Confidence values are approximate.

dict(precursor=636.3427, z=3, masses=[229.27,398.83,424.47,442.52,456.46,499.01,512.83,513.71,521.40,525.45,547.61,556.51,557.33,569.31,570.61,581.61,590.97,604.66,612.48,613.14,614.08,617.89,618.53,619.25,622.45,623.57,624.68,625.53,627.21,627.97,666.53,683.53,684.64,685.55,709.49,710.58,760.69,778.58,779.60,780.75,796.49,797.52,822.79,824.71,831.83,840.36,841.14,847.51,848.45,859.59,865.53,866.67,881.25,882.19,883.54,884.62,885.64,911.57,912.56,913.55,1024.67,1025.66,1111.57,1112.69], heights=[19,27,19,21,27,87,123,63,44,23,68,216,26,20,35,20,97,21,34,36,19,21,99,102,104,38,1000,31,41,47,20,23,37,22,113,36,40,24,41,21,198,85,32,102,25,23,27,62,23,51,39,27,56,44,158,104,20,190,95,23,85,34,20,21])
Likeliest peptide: LNLNDLLDISSSTNFLK (high, 99%)
Modifications: none | Chemical formula: C84H139N21O29 | Theoretical neutral mass: 1906.0048 Da | Precursor error: +0.8 ppm | Share of listed intensity explained: 45% | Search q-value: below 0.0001 | Order taken from the database: L1-L6, L7-D8, N14-F15, L16-K17
Peak assignments:
- y10^2 or b10^2, 556.51
- y7 or b7, 796.49
- b8, 911.57
- y8, 883.54
- b9^2, 512.83
- y6, 709.49
- y8+i, 884.62
- y5, 622.45
- b15^2, 824.71
- b11-H2O^2, 590.97
- b8+i, 912.56
- y9^2, 499.01
- b9, 1024.67
- y4, 521.40
- y8-H2O, 865.53
- y5+i, 623.57
- y11^2, 613.14
- y6+i, 710.58
- b9+i, 1025.66
- b8^2, 456.46
- y8-H2O+i, 866.67
- b6, 683.53
- y8^2, 442.52

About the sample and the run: The study's record names Bathymodiolus thermophilus and Bathymodiolus azoricus. Recorded for this sample: material: gill tissue. Digestion enzyme: trypsin. The fragment scans are low resolution (about ±0.5 m/z).